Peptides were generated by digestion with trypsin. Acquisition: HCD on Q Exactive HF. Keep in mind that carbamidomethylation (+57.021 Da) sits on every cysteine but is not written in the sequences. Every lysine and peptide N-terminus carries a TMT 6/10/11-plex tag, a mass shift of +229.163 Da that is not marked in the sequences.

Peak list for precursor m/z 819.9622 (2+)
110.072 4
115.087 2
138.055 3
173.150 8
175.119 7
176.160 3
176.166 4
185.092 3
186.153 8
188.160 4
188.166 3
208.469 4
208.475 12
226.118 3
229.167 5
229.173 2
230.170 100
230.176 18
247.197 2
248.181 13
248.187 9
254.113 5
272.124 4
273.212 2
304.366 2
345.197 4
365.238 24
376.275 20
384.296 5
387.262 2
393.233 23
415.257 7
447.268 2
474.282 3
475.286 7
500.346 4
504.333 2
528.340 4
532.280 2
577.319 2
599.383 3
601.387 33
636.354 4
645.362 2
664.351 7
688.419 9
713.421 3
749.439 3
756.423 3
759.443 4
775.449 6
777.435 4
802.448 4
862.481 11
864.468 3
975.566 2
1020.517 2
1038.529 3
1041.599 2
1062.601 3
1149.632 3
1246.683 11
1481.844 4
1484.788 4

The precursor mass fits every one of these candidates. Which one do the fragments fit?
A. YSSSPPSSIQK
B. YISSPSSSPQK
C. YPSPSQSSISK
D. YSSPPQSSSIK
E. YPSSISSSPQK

E

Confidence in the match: 99%
Assignments: 230.170 intact tag; 254.113 int(PSS-H2O); 272.124 int(PSS); 365.238 a1; 376.275 y1; 393.233 b1; 504.333 y2; 577.319 b3; 601.387 y3; 636.354 a4; 664.351 b4; 688.419 y4; 749.439 a5; 775.449 y5; 777.435 b5; 862.481 y6; 864.468 b6; 975.566 y7; 1020.517 b8-H2O; 1038.529 b8; 1062.601 y8; 1149.632 y9; 1246.683 y10